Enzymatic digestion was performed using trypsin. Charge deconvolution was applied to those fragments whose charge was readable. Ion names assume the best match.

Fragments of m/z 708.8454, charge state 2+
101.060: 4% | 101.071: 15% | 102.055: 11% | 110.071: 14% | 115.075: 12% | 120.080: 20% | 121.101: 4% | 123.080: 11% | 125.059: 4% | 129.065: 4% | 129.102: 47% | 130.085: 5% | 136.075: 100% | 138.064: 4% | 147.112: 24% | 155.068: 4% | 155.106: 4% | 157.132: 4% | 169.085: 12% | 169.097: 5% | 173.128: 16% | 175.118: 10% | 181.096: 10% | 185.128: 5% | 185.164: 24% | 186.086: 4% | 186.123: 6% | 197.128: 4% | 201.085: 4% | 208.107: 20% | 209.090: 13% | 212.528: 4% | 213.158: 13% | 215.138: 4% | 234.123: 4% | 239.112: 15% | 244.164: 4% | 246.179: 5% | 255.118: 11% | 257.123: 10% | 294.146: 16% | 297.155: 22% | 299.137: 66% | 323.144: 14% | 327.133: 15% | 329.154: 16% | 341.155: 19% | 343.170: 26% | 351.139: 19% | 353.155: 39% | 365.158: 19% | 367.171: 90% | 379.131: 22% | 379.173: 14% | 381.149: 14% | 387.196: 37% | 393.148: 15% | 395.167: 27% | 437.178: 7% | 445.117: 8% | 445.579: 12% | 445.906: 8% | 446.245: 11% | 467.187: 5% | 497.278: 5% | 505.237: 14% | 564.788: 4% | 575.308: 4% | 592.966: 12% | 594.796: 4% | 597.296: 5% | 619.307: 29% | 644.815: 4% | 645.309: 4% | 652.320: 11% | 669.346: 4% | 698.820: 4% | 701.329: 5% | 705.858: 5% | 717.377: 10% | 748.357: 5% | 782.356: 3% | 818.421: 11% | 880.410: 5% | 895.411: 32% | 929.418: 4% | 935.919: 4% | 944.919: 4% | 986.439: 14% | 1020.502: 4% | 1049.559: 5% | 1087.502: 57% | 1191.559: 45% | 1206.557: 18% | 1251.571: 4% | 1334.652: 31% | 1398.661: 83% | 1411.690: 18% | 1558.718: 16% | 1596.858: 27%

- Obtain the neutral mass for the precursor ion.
  It is 1415.676 Da, since (m/z − 1.00728) × 2 gives that value.

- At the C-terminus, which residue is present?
  The residue is lysine (K).

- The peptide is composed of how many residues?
  Peptide length = 12 residues.

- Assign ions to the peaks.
  a(1) (101.071), immonium E (102.055), immonium F (120.080), y(1)-H2O (129.102), y(1)-NH3 (130.085), y(1) (147.112), b(2)-H2O (208.107), b(2)-NH3 (209.090), y(2) (294.146), b(5)-NH3 (505.237), y(5) (619.307), y(11)++ (644.815), b(6)-NH3 (652.320), b(6) (669.346), y(6) (748.357), y(7) (895.411), y(10) (1191.559)

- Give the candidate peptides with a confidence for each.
  QPPAQFEPLDM[Oxidation]K - firm

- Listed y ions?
  y1, y2, y5, y6, y7, y10 and y11.

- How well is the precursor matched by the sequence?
  The calculated m/z comes out at 708.8450, for an error of +0.5 ppm.